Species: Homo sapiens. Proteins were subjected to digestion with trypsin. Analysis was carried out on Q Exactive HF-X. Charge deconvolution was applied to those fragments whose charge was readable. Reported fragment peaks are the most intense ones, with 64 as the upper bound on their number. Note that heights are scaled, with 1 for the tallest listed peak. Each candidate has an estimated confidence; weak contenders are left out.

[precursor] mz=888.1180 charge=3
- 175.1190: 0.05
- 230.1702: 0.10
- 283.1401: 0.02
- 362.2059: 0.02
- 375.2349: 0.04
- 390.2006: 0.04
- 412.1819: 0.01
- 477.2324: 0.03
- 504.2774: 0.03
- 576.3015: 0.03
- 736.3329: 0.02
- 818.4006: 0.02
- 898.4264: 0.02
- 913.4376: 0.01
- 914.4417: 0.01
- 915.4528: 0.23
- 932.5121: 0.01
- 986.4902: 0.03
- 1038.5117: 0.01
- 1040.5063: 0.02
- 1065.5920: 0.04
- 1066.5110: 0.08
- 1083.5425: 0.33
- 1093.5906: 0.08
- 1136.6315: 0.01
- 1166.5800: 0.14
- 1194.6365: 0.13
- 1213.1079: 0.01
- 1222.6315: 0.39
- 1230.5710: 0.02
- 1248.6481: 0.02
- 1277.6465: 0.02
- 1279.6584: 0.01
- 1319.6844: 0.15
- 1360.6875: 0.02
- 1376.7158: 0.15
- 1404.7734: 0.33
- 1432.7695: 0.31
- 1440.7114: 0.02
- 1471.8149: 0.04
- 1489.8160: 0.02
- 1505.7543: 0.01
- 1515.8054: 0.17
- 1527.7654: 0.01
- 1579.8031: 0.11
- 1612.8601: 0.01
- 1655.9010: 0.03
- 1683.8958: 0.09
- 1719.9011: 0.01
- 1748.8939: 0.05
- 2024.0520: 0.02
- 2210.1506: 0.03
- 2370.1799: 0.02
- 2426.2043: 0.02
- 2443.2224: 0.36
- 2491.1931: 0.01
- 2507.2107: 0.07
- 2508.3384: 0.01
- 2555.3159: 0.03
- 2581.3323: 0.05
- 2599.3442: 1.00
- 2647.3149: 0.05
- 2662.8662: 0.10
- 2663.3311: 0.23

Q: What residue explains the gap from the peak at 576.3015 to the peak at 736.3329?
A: It works out to 160.0314, which fits cysteine (C) with carbamidomethylation (residue mass 160.0306).

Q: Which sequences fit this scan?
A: [TMT6plex]-C[Carbamidomethyl]SVC[Carbamidomethyl]K[TMT6plex]EPIM[Oxidation]PAPGQEETVR
Est. probability: 0.99

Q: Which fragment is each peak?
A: 1222.6315 [b6], 1083.5425 [y10], 1404.7734 [a8], 1432.7695 [b8], 915.4528 [y8], 1515.8054 [b9-CH4SO], 1319.6844 [b7], 1376.7158 [y13-CH4SO], 1166.5800 [y11-CH4SO], 1194.6365 [a6], 1579.8031 [b9], 230.1702 [whole tag], 1683.8958 [b11-CH4SO], 1066.5110 [y10-NH3], 1093.5906 [b5], 175.1190 [y1], 1065.5920 [a5], 390.2006 [b1], 375.2349 [y3], 504.2774 [y4], 576.3015 [b3], 477.2324 [b2], 986.4902 [y9], 1230.5710 [y11], 283.1401 [int PGQ], 898.4264 [y8-NH3], 362.2059 [a1], 1440.7114 [y13], 736.3329 [b4], 818.4006 [y7], 1279.6584 [y12-CH4SO], 1612.8601 [b10-CH4SO], 1505.7543 [y14-CH4SO], 412.1819 [int PGQE]